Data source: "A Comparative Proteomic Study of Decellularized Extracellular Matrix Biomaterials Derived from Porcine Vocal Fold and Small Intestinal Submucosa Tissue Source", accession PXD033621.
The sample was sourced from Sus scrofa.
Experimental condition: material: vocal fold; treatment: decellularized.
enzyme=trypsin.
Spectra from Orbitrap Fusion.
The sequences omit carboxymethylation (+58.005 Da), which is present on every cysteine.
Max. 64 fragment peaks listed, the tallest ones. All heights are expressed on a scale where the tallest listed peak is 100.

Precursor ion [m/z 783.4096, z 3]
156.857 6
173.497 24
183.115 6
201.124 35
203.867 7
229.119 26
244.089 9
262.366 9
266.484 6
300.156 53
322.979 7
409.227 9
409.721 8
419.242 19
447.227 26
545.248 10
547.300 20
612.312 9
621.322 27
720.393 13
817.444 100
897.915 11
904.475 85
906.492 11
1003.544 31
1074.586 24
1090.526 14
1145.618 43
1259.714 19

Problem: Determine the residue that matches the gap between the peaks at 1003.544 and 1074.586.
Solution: A difference of 71.042 is observed; it matches alanine (A), residue mass 71.037.

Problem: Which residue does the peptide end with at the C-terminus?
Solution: The residue is arginine (R).

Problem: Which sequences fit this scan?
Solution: DLAFVGMLNEIAAVSPVAMPFR
How sure: firm, 99%

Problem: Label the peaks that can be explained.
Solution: 419.24 [y3] | 621.32 [y5] | 720.39 [y6] | 817.44 [y7] | 409.23 [y7(2+)] | 904.48 [y8] | 1003.54 [y9] | 1074.59 [y10] | 1145.62 [y11] | 229.12 [b2] | 300.16 [b3] | 447.23 [b4] | 1090.53 [b10] | 201.12 [a2]

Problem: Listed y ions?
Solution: y3, y5, y6, y7, y8, y9, y10 and y11.